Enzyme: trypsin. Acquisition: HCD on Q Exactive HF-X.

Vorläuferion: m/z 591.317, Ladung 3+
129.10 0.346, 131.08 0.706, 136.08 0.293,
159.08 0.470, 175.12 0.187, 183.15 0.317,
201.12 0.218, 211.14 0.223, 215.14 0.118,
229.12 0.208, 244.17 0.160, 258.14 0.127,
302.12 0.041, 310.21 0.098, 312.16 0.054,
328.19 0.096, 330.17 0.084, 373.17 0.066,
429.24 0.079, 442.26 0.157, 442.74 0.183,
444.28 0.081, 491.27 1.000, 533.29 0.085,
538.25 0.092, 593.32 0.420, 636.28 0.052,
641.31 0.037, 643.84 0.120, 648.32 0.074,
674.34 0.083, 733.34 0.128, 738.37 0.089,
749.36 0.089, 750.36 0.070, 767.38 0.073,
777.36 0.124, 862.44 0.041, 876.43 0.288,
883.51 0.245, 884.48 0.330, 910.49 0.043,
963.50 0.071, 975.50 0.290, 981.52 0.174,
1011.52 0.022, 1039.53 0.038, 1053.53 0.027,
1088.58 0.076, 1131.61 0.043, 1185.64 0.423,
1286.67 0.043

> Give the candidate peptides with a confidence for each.
1) SAVDLTPIVVEDKEEK	99%

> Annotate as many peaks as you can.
[(533.29, "y4"), (648.32, "y5"), (777.36, "y6"), (876.43, "y7"), (975.50, "y8"), (1088.58, "y9"), (1185.64, "y10"), (593.32, "y10 2+"), (1286.67, "y11"), (643.84, "y11 2+"), (159.08, "b2"), (258.14, "b3"), (373.17, "b4"), (129.10, "y1-H2O"), (131.08, "a2"), (310.21, "PIV internal"), (312.16, "DLT-H2O internal"), (328.19, "VDL internal"), (330.17, "DLT internal"), (429.24, "VDLT internal")]
Looks chimeric with: MAPPIDDLSPK, charge 2, m/z 592.31; its peaks: y2 244.17, y4 444.28, y6 674.34, y8 884.48, y9 981.52